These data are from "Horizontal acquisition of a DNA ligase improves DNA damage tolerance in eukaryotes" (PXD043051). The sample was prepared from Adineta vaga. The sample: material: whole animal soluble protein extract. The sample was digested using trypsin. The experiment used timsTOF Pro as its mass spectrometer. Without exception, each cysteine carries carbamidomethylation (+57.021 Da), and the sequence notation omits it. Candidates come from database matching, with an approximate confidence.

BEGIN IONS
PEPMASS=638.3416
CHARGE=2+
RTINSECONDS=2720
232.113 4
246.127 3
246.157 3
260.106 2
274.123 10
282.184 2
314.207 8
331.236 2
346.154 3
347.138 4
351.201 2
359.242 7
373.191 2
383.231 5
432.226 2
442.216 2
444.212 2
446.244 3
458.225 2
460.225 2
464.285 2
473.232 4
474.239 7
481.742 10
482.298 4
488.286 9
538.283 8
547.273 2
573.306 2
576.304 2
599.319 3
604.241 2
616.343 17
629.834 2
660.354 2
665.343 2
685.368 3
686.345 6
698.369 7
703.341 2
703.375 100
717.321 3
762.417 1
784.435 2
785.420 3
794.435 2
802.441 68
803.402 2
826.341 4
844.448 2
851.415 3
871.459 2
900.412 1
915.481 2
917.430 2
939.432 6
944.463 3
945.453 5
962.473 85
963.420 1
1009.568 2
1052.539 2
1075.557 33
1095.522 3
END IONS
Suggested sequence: SIICVSQEIAR (confident)
Mods: only the fixed ones
Precursor mass error: +2.6 ppm
Bonds covered: 8 of 10
Order not shown by the fragments: S1-I2, A10-R11
What each peak is:
- y2, 246.157
- y3, 359.242
- y4, 488.286
- y5, 616.343
- y6, 703.375
- y7, 802.441
- y8, 962.473
- y8(2+), 481.742
- y9, 1075.557
- y9(2+), 538.283
- b3, 314.207
- b4, 474.239
- b5, 573.306
- y5-17, 599.319
- y6-18, 685.368
- y6-17, 686.345
- y7-18, 784.435
- y7-17, 785.420
- y8-18, 944.463
- y8-17, 945.453
- y8-17(2+), 473.232
- b8-17, 900.412
- a4, 446.244
- precursor-17(2+), 629.834
- int CV-28, 232.113
- int IC-28, 246.127
- int CV, 260.106
- int IC, 274.123
- int CVS, 347.138
- int ICV, 373.191
- int VSQE, 444.212
- int SQEI, 458.225
- int ICVS, 460.225